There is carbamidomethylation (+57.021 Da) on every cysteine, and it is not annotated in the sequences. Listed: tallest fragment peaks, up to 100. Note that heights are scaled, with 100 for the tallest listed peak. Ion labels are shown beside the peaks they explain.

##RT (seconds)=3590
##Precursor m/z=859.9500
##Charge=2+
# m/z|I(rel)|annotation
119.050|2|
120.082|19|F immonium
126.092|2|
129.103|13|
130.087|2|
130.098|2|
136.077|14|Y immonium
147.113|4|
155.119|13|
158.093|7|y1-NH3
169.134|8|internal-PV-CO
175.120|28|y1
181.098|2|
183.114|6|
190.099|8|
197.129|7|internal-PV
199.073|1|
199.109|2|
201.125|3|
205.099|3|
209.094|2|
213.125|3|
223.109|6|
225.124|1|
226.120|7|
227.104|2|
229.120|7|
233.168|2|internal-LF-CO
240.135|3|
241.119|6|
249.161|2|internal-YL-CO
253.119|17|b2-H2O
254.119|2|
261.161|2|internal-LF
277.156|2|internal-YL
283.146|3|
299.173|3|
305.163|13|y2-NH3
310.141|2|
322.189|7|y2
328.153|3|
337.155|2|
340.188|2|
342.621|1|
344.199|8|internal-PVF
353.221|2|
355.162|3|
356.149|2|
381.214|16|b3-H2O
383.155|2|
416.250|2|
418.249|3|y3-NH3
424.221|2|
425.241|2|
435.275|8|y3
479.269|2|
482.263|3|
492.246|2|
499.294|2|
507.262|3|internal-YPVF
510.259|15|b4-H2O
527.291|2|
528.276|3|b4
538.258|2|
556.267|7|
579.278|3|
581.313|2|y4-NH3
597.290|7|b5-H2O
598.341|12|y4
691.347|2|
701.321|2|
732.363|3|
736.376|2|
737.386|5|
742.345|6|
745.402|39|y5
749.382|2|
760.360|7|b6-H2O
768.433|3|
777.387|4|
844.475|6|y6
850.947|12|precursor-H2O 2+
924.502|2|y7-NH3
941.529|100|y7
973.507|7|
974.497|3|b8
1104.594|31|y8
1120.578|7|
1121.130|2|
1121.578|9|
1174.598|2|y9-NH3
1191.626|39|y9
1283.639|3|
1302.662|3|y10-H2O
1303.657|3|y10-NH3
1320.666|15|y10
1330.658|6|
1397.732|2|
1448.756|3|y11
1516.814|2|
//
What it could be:
* [+42.0106]-LDKESYPVFYLFR | 0.99
Formula: C84H119N17O22; Calculated monoisotopic mass: 1717.8716 Da; Precursor error: +8.1 ppm; Share of listed intensity explained: 68%; Backbone bonds with an ion: 11 of 12; Observed mass: 1717.885 Da; Stretches of unproven order: L1-D2

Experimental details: The sample material stems from Homo sapiens. The peptides come from proteins digested with trypsin. Fragmentation = HCD.